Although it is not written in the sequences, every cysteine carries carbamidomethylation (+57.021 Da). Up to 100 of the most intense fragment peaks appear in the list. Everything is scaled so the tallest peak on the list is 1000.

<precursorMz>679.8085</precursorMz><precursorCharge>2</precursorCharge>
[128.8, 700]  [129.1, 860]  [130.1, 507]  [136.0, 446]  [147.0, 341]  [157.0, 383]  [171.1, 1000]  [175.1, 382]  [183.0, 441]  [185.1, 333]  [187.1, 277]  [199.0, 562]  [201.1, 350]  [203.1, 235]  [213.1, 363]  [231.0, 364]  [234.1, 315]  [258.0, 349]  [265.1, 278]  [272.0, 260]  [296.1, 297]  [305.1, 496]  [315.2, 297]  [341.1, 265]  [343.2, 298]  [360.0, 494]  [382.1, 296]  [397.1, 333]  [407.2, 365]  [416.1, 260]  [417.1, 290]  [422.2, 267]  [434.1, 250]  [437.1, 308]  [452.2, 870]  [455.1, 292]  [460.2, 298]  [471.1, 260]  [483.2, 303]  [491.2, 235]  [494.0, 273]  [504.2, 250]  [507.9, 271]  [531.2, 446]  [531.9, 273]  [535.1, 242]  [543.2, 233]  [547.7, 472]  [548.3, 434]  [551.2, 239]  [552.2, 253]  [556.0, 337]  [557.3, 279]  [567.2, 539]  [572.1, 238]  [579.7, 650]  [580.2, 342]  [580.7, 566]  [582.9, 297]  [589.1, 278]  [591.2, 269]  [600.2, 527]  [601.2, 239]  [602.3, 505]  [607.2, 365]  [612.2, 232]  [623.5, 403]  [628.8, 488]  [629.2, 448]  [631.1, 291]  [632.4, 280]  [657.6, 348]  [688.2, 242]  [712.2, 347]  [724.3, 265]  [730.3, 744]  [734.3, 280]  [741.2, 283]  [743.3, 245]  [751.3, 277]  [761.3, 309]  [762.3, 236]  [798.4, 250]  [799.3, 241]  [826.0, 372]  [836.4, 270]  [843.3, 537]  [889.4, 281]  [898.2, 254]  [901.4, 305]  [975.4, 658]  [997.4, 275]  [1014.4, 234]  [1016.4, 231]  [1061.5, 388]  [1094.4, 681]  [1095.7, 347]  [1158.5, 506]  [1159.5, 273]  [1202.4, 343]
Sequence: GVDDELYDFGTK (very strong)
Modified residues: none; Monoisotopic mass: 1357.6038 Da; Mass error: -1.0 ppm; Bond coverage: 8 of 11; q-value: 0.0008; Neutral mass: 1357.602 Da; Stretches of unproven order: G1-V2, D4-E5, G10-T11
Assignments:
- a2+ or y1-H2O+, 129.1
- Y immonium, 136.0
- y1+, 147.0
- b2+, 157.0
- b3+, 272.0
- y3+, 305.1
- y7++, 422.2
- y4-H2O+, 434.1
- y4+, 452.2
- y5+, 567.2
- b6+, 629.2
- y6+, 730.3
- y7+, 843.3
- b8-H2O+, 889.4
- y10+, 1202.4

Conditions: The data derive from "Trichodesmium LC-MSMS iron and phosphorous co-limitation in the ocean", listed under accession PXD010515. The sample under study is from Trichodesmium erythraeum IMS101. Conditions of this sample: strain: IMS101. Proteolysis: trypsin. Acquisition instrument: Orbitrap Fusion. Expect fragment mass errors of up to 0.5 m/z.